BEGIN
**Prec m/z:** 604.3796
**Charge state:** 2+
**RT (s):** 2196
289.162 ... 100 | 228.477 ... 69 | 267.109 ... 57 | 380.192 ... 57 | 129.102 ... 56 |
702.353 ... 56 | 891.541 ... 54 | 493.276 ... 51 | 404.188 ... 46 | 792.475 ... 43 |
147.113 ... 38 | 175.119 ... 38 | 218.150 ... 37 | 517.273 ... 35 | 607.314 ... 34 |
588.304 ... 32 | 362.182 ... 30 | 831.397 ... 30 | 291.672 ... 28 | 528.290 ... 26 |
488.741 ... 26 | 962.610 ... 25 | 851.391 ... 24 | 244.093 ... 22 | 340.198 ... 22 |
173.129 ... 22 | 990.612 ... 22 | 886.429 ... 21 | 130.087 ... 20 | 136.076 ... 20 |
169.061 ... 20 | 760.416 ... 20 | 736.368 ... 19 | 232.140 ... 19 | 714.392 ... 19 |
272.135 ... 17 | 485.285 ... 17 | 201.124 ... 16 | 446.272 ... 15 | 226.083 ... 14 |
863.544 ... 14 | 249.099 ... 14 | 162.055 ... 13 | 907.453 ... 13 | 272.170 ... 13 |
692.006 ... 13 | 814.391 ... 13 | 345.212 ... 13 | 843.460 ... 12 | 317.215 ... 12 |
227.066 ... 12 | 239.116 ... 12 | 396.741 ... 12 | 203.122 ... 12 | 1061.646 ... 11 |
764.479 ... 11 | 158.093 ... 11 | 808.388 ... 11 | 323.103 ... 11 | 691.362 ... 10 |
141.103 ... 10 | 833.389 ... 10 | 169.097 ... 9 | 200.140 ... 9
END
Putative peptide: RLSQPPLVVAK - 0.99
Calculated monoisotopic mass: 1206.7448 Da
Error: -0.2 ppm
Explained intensity: 29%
Backbone bonds with an ion: 7 of 10
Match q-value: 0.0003
Protein: Methylcytosine dioxygenase TET1 (TET1, Q8NFU7)
Position in protein: 114-124
Neutral mass: 1206.745 Da
Matched peaks:
129.102	y1-H2O+
891.541	b8+
792.475	b7+
147.113	y1+
218.150	y2+
291.672	b5++
962.610	a9+
340.198	b6++
990.612	b9+
130.087	y1-NH3+
485.285	b4+
201.124	y2-NH3+
446.272	b8++
863.544	a8+
317.215	y3+
396.741	b7++
1061.646	b10+
764.479	a7+
200.140	y2-H2O+
Further peaks fit a co-eluting peptide: HEIINEDQENAIDNR, 3+, precursor 603.95. Ions: y1+ 175.119, b2+ 267.109, y2+ 289.162, b3+ 380.192, y3+ 404.188, b4+ 493.276, y4+ 517.273, y6+ 702.353, b6+ 736.368, y7+ 831.397, b7+ 851.391

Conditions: Species sampled: Homo sapiens. Experimental condition: strain: HEK-293T; material: nuclear extract; extract: mNeonGreen-Trap immunoprecipitation. The proteins had been digested by trypsin. Acquisition details: instrument Orbitrap Exploris 480, fragmentation HCD.